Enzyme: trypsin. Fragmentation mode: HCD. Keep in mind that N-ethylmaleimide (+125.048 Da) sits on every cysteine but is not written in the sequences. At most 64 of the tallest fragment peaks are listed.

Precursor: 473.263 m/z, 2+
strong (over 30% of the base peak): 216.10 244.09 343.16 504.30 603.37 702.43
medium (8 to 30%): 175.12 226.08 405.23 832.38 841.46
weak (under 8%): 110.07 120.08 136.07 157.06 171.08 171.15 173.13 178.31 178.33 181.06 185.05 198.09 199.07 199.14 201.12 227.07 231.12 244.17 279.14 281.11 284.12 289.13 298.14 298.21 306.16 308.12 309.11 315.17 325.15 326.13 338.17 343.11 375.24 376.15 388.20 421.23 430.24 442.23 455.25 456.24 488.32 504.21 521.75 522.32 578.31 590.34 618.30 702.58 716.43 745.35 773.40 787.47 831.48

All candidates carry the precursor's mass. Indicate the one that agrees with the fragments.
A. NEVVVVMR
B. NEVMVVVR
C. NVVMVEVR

A; NEVVVVMR.

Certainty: confident, 99%
Peak labels: y1 = 175.12, y2 = 306.16, y3 = 405.23, y4 = 504.30, y5 = 603.37, y6 = 702.43, y7 = 831.48, b2 = 244.09, b3 = 343.16, b4 = 442.23, y2-NH3 = 289.13, y3-NH3 = 388.20, b2-H2O = 226.08, b2-NH3 = 227.07, b3-H2O = 325.15, b3-NH3 = 326.13, a2 = 216.10, a3 = 315.17, VV-CO internal = 171.15, VV internal = 199.14, VM internal = 231.12, VVV internal = 298.21